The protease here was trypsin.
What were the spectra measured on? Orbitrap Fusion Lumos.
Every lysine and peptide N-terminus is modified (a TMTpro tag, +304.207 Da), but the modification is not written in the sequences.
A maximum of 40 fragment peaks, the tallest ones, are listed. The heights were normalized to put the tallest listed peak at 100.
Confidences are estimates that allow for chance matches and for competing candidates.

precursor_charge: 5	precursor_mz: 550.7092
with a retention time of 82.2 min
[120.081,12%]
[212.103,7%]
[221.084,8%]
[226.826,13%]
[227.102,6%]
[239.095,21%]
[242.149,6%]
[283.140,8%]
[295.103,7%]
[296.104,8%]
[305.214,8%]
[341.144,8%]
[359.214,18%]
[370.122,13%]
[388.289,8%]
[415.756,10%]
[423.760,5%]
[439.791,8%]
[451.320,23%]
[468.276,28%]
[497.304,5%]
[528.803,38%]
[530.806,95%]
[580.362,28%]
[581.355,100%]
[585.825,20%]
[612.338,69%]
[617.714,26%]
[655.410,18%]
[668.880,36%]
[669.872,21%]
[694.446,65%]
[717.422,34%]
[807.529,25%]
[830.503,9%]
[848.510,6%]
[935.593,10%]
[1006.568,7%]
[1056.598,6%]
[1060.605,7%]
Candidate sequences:
* YLLLQQFSNPANPEIHEK [almost certain, 99%]
PTMs: only the fixed ones | Calculated monoisotopic mass: 2748.5096 Da | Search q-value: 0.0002 | Order not fixed by the main ion series: Q6-N9, P10-A11, P13-E14
Matched peaks:
[120.081,12%] <immonium F>
[212.103,7%] <internal NP>
[221.084,8%] <?>
[226.826,13%] <?>
[227.102,6%] <internal PE>
[239.095,21%] <?>
[242.149,6%] <internal LQ>
[283.140,8%] <internal NPA>
[295.103,7%] <?>
[296.104,8%] <?>
[305.214,8%] <whole tag>
[341.144,8%] <internal NPE>
[359.214,18%] <y3++>
[370.122,13%] <?>
[388.289,8%] <?>
[415.756,10%] <y4++>
[423.760,5%] <?>
[439.791,8%] <?>
[451.320,23%] <y1>
[468.276,28%] <b1>
[497.304,5%] <?>
[528.803,38%] <y6++>
[530.806,95%] <?>
[580.362,28%] <y2>
[581.355,100%] <?>
[585.825,20%] <y7++>
[612.338,69%] <y8-H2O++>
[617.714,26%] <?>
[655.410,18%] <?>
[668.880,36%] <?>
[669.872,21%] <y9++>
[694.446,65%] <b3>
[717.422,34%] <y3>
[807.529,25%] <b4>
[830.503,9%] <y4>
[848.510,6%] <?>
[935.593,10%] <b5>
[1006.568,7%] <?>
[1056.598,6%] <y6>
[1060.605,7%] <?>